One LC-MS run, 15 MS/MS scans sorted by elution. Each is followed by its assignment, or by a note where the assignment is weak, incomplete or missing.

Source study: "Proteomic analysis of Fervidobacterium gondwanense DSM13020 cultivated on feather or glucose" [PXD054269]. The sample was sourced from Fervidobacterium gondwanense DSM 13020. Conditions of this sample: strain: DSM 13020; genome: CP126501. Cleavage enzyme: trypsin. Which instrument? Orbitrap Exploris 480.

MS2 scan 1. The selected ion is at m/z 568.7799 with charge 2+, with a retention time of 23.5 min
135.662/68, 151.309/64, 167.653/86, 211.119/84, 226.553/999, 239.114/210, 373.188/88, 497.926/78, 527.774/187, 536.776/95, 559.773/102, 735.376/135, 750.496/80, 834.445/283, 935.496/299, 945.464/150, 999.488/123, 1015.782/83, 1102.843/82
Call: HTVGM[+15.9949]YLSGR (toss-up)
Ion assignments:
935.50 → y9-CH4SO
834.45 → y8-CH4SO
239.11 → b2
735.38 → y7-CH4SO
999.49 → y9
559.77 → prec-H2O²⁺
211.12 → a2

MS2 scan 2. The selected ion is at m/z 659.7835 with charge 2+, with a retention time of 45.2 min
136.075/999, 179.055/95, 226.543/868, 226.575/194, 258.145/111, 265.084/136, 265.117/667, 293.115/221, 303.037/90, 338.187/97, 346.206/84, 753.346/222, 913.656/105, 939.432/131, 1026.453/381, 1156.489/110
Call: YESWDEYAQK (very likely)
Ion assignments:
136.08 → immonium Y
265.12 → a2
1026.45 → y8
753.35 → y6
293.12 → b2
939.43 → y7
258.15 → y2-NH3
346.21 → y3

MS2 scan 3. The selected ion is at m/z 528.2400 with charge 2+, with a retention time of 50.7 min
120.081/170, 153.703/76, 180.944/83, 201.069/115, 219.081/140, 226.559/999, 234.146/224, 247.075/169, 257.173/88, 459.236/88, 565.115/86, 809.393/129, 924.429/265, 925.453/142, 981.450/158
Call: MDFDEAISK (very likely)
Ion assignments:
924.43 → y8
234.15 → y2
120.08 → immonium F
247.08 → b2
219.08 → a2
809.39 → y7

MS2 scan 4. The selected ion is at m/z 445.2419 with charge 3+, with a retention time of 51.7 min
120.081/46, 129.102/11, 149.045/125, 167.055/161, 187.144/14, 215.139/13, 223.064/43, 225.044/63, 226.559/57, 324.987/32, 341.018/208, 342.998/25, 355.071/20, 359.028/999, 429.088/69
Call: FEIERDLINGK (toss-up)
Ion assignments:
120.08 → immonium F
129.10 → y1-H2O

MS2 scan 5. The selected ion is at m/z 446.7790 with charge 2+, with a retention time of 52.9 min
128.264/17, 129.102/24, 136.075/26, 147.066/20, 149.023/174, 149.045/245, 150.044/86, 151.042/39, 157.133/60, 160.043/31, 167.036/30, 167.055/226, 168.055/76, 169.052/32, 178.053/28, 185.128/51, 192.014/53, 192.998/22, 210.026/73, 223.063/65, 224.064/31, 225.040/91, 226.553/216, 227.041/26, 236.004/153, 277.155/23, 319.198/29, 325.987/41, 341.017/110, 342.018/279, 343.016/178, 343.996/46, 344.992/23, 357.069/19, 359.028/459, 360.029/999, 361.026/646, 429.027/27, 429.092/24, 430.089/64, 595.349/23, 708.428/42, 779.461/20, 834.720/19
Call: LALYIATK (very likely)
Ion assignments:
157.13 → a2
185.13 → b2
708.43 → y6
319.20 → y3
136.08 → immonium Y
129.10 → y1-H2O
595.35 → y5
779.46 → y7

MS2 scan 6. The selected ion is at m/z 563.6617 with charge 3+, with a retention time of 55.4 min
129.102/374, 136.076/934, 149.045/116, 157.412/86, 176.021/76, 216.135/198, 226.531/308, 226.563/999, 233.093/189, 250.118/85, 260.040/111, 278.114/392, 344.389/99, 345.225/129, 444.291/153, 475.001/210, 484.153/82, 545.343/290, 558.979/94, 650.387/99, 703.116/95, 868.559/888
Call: YNINTSKPLITVVAR (very likely)
Ion assignments:
136.08 → immonium Y
868.56 → y8
278.11 → b2
545.34 → y5
216.14 → internal-SK
444.29 → y4
345.23 → y3
250.12 → a2

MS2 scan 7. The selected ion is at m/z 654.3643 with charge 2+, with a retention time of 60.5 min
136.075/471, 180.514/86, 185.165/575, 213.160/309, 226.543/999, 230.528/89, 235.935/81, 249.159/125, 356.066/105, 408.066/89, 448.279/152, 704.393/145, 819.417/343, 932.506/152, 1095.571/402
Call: LVYLDNAASTLK (very likely)
Ion assignments:
185.17 → a2
136.08 → immonium Y
1095.57 → y10
819.42 → y8
213.16 → b2
932.51 → y9
448.28 → y4
704.39 → y7

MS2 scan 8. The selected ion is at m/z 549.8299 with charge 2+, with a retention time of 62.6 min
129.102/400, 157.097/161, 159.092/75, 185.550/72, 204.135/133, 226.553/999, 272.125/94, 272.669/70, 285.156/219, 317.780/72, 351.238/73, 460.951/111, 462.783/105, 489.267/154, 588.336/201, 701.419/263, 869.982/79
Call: GVQIIVGDLGK (near certain)
Ion assignments:
129.10 → a2
701.42 → y7
285.16 → b3
588.34 → y6
157.10 → b2
489.27 → y5
204.14 → y2
462.78 → y9-H2O²⁺
272.13 → internal-VGD

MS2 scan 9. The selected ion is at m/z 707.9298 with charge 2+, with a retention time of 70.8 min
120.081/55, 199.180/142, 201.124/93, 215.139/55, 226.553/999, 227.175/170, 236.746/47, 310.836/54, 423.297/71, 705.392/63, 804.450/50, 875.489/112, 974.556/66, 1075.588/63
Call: LIITVAVTGAEVTK (very likely)
Ion assignments:
227.18 → b2
199.18 → a2
875.49 → y9
423.30 → b4-H2O
974.56 → y10
1075.59 → y11
705.39 → y7
804.45 → y8

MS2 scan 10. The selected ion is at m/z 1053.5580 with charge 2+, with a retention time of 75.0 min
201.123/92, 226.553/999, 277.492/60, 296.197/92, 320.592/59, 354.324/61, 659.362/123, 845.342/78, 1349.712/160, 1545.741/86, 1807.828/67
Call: VTLTENVSGYNGLVANVEVK (toss-up)
Ion assignments:
1349.71 → y13
659.36 → y6
201.12 → b2
296.20 → b3-H2O

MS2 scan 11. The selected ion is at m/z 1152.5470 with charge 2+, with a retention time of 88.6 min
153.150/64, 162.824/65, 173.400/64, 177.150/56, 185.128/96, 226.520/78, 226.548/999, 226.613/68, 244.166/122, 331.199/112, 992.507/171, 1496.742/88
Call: LAAQNM[+15.9949]YFEDIGAFTGEVSPK (very likely)
Ion assignments:
992.51 → y10
244.17 → y2
331.20 → y3
185.13 → b2
1496.74 → y14

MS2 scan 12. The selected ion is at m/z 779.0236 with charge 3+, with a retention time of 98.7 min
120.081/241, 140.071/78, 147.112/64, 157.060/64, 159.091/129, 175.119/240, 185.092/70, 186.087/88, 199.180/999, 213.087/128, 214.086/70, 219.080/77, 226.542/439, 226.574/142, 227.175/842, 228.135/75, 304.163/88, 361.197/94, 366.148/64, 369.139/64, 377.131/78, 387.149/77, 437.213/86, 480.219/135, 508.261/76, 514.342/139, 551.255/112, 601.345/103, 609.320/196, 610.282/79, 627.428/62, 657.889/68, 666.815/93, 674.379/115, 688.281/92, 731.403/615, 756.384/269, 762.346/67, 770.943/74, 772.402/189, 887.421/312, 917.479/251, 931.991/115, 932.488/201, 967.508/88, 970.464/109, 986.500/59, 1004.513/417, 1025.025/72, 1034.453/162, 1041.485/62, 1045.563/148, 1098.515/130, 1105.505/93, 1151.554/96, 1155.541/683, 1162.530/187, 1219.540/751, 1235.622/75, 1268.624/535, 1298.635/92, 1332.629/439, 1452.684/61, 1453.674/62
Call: ETSSSDVIAM[+15.9949]FM[+15.9949]SWGGTLVER (very likely)
Ion assignments:
731.40 → y7
1004.51 → y9
917.48 → y8
120.08 → immonium F
175.12 → y1
159.09 → immonium W
213.09 → b2-H2O
674.38 → y6
1151.55 → y10
1298.64 → y11
688.28 → b7-H2O
304.16 → y2
377.13 → internal-SSSD
387.15 → b4-H2O
366.15 → internal-AM[+15.9949]F
1452.68 → y13-CH4SO
986.50 → y9-H2O
Probably co-isolated: IIIGGAM[+15.9949]MFTFWR/2 at m/z 779.90, with b2 227.18, y2 361.20, y5 756.38, y6 887.42, y7 1034.45, y10 1219.54

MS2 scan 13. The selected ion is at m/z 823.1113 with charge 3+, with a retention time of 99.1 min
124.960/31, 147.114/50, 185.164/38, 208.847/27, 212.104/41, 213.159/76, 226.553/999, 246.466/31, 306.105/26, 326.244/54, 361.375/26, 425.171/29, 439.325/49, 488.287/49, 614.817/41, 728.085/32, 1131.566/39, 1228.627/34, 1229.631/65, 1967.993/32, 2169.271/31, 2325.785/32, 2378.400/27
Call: IVLLVMDGIGDLPNEEGLTPLMK (very likely)
Ion assignments:
213.16 → b2
326.24 → b3
147.11 → y1
439.33 → b4
488.29 → y4
614.82 → y11²⁺
1131.57 → y10
185.16 → a2
1228.63 → y11

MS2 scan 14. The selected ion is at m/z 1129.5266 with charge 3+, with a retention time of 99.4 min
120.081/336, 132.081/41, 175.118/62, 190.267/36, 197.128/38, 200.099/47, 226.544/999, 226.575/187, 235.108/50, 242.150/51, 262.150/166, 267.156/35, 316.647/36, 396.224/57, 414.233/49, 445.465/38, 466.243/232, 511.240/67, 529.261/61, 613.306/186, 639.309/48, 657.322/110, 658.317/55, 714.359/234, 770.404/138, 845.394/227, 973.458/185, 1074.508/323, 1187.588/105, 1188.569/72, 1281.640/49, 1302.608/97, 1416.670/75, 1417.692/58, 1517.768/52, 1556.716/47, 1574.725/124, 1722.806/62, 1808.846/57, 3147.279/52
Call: AAVTADQIAQEADFFSFGTNDLTQMTFGFSR (near certain)
Ion assignments:
120.08 → immonium F
1074.51 → y9
714.36 → y6
466.24 → y4
845.39 → y7
613.31 → y5
973.46 → y8
262.15 → y2
770.40 → b8
1574.73 → y14
657.32 → b7
1187.59 → y10
1302.61 → y11
1416.67 → y12
175.12 → y1
529.26 → b6
396.22 → b5-H2O
1808.85 → y16
242.15 → b3
235.11 → internal-FS
414.23 → b5
639.31 → b7-H2O
1556.72 → y14-H2O

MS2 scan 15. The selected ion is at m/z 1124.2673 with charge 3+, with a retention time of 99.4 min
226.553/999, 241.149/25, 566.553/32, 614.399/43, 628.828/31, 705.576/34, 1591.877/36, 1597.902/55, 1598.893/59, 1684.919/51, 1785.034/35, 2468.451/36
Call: VIADKDDETVLGMSIVSPVATELIMEGVIAVR (toss-up)
Ion assignments:
1598.89 → y15 13C
1597.90 → y15
1684.92 → y16
614.40 → y6
628.83 → b12²⁺